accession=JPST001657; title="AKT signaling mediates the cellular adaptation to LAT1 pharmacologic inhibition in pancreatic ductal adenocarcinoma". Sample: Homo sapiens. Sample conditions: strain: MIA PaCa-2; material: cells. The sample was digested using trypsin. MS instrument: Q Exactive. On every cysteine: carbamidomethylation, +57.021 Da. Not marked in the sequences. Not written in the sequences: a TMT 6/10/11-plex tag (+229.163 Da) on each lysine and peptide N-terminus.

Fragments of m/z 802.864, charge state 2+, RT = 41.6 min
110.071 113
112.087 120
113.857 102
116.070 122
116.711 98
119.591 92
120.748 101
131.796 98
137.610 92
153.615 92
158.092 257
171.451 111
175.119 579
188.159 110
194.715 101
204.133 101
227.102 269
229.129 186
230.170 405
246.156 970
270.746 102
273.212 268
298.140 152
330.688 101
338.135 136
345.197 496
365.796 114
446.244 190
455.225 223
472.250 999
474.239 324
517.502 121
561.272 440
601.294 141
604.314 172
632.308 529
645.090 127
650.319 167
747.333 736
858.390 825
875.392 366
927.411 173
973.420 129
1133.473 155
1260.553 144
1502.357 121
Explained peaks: [(175.119, "y(1) +R"), (246.156, "y(2) +A"), (472.250, "y(4) +PE"), (601.294, "y(5) +E"), (858.390, "y(7) +QE"), (973.420, "y(8) +N[+0.9840]"), (345.197, "b(1) +D"), (474.239, "b(2) +E"), (561.272, "b(3) +S"), (632.308, "b(4) +A"), (747.333, "b(5) +N[+0.9840]"), (875.392, "b(6) +Q"), (1133.473, "b(8) +EE"), (158.092, "y(1)-17"), (229.129, "y(2)-17"), (455.225, "y(4)-17"), (446.244, "a(2)"), (604.314, "a(4)"), (227.102, "EP internal"), (298.140, "PEA internal"), (112.087, "immonium R-17"), (230.170, "cleaved tag")]
Rank 1: DESAN[+0.9840]QEEPEAR, 0.99
Calculated mass: 1603.7165 Da; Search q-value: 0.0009; Protein match: Vasodilator-stimulated phosphoprotein (VASP, P50552); Residues: 287-298; Organism: Homo sapiens; Precursor neutral mass: 1603.713 Da